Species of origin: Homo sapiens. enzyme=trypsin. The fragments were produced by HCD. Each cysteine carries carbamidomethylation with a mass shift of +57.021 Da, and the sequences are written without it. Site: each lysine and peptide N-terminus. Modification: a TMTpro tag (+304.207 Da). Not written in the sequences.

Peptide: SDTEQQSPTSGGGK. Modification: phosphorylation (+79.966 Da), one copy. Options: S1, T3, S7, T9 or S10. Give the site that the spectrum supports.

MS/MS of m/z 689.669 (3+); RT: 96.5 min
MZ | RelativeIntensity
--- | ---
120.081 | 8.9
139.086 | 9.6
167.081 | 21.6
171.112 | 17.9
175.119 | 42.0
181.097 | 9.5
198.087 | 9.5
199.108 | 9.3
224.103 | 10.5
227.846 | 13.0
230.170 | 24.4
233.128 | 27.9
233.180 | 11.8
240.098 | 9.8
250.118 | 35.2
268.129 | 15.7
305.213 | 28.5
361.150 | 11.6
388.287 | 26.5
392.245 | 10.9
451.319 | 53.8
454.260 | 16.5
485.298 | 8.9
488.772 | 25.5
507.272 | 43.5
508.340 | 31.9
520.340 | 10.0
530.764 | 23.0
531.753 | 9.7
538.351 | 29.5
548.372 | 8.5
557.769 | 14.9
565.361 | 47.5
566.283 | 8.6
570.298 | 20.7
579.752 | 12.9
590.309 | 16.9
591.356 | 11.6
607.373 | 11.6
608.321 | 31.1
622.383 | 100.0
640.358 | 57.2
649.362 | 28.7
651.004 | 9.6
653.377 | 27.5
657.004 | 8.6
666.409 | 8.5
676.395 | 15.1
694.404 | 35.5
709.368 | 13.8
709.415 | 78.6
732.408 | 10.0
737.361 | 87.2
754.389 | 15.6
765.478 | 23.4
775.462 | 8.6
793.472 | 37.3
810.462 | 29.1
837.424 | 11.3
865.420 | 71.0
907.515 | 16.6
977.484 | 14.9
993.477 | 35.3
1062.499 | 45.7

The modification is on S7: SDTEQQS[Phospho]PTSGGGK. Take y7++ at 454.260, y6 at 810.462 and y7 at 907.515: this evidence fits S7 and not T9. A fit to y5 at 709.415, y6 at 810.462 and y7 at 907.515 is obtained with S7 and not with S10. b4 at 737.361, b5 at 865.420 and b6 at 993.477 can be explained by S7 but not by T3.

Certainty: 99%
Peak assignments:
internal PT-CO 171.112
internal PT-H2O 181.097
internal PT 199.108
tag ion 305.213
b1 392.245
y1 451.319
y7++ 454.260
y8-H3PO4++ 488.772
b2 507.272
y2 508.340
y3 565.361
b3-H2O 590.309
b3 608.321
y4 622.383
precursor-H3PO4+++ 657.004
a4 709.368
y5 709.415
b4 737.361
y6 810.462
a5 837.424
b5 865.420
y7 907.515
b6 993.477
b7-H3PO4 1062.499